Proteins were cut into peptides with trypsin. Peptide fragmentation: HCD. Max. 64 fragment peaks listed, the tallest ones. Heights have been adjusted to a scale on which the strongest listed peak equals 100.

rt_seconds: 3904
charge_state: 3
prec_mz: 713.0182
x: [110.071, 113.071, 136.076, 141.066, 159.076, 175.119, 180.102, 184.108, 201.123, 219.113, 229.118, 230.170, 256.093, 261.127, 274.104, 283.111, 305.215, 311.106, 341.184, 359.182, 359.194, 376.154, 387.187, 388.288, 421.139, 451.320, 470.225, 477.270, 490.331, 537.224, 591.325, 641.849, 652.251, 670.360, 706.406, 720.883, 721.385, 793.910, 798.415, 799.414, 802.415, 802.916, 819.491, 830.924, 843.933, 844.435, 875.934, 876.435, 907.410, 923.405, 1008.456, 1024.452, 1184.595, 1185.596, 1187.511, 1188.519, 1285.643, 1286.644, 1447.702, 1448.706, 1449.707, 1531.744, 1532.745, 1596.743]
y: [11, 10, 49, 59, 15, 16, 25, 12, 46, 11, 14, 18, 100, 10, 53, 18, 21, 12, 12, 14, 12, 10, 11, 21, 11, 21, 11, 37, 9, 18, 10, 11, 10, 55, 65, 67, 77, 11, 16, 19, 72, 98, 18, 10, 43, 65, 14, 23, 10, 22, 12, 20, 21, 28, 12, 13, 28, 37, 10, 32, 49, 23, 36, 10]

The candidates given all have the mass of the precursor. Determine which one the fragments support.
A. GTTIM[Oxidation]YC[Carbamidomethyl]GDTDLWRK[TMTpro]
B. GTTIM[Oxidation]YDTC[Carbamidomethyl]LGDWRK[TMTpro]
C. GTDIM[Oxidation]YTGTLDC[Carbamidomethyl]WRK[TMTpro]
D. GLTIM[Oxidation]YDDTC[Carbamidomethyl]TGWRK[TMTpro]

The answer is C. Matching the b and y ions to the spectrum gives 2 for A, 3 for B, 11 for C and 1 for D.

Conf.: 99%
Fragment annotation: y1 at 451.320, y4++ at 477.270, y6++ at 591.325, y7++ at 641.849, y8++ at 670.360, y9++ at 720.883, y10++ at 802.415, y11++ at 875.934, b2 at 159.076, b3 at 274.104, b4 at 387.187, y11-CH4SO++ at 843.933, b2-H2O at 141.066, b3-H2O at 256.093, b5-CH4SO at 470.225, a4 at 359.194, int(DIM[Oxidation]) at 376.154, imm(Y) at 136.076, tag ion at 305.215, y9++ 13C at 721.385, y10++ 13C at 802.916, y11-CH4SO++ 13C at 844.435, y11++ 13C at 876.435